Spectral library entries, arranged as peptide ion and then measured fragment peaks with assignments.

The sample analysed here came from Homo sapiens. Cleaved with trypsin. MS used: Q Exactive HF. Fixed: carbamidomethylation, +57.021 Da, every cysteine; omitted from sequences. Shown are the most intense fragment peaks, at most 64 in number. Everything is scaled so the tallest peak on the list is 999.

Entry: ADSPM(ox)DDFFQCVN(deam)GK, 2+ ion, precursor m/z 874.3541
129.102 408 y1-H2O
130.086 81 y1-NH3
136.076 324
138.054 182
147.112 232 y1
159.091 94
170.092 191
175.118 283
178.052 100
181.097 91
187.071 179 b2
199.180 87
201.124 81
204.134 660 y2
210.024 101
218.094 180
240.099 97
244.092 81
245.096 332
246.090 266
276.133 161
283.140 91
301.151 81 y3-H2O
318.177 215
319.161 999 y3
360.121 188 internal PM(ox)D
375.131 274 internal CVN(deam)
415.229 176
418.228 192 y4
429.245 698
475.149 251 internal PM(ox)DD
500.282 335
503.191 104 internal QCVN(deam)
508.287 175
577.271 159
578.262 396 y5
650.259 76
686.382 374
689.288 186 y11++
705.804 266 y12-CH4SO++
706.321 315 y6
737.303 166
737.802 583 y12++
845.417 88
852.408 94
853.393 421 y7
872.485 667
959.489 209
971.545 257
1000.449 242 y8
1010.023 103
1082.579 78
1099.607 244
1115.485 89 y9
1209.613 89
1220.601 96
1230.496 360 y10
1231.516 228
1238.590 95
1239.570 87
1246.677 299
1247.653 77
1313.539 89 y11-CH4SO
1373.672 78
P(correct): 85%
Other possibilities: ADSP(ox)MDDFFQCVN(deam)GK (confidence 10%)